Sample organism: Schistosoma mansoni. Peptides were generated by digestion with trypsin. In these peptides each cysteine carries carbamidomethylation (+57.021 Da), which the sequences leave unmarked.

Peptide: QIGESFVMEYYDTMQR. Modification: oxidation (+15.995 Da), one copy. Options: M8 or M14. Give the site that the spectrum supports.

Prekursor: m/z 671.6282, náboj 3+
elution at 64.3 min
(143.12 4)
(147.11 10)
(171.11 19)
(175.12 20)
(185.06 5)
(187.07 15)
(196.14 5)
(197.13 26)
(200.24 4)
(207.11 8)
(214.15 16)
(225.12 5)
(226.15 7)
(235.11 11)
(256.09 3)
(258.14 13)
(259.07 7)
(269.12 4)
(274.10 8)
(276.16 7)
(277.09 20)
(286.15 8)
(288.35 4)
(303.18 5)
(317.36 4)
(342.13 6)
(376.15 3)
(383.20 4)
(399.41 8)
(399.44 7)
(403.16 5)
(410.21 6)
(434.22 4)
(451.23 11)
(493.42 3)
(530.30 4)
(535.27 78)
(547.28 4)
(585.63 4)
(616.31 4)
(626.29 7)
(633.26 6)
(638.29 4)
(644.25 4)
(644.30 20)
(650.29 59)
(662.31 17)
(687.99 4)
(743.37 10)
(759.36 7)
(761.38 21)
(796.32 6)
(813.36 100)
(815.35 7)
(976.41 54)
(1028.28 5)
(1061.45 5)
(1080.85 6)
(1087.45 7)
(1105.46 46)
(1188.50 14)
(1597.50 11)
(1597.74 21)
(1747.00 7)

A fit to y4 at 535.27, y5 at 650.29 and y6 at 813.36 is obtained with M8 and not with M14. M8 bears the modification, and the peptide is QIGESFVM[Oxidation]EYYDTMQR.

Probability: 99%
Peaks accounted for: 143.12 internal-IG-CO, 171.11 internal-IG, 175.12 y1, 187.07 internal-GE, 207.11 internal-SF-CO, 214.15 a2, 225.12 b2-NH3, 235.11 internal-SF, 256.09 internal-GES-H2O, 259.07 internal-M[Oxidation]E-H2O, 274.10 internal-GES, 277.09 internal-M[Oxidation]E, 286.15 y2-NH3, 303.18 y2, 376.15 internal-VM[Oxidation]E, 410.21 b4-H2O, 434.22 y3, 535.27 y4, 633.26 y5-NH3, 644.30 b6-H2O, 650.29 y5, 662.31 b6, 743.37 b7-H2O, 761.38 b7, 796.32 y6-NH3, 813.36 y6, 976.41 y7, 1087.45 y8-H2O, 1105.46 y8, 1188.50 y9-CH4SO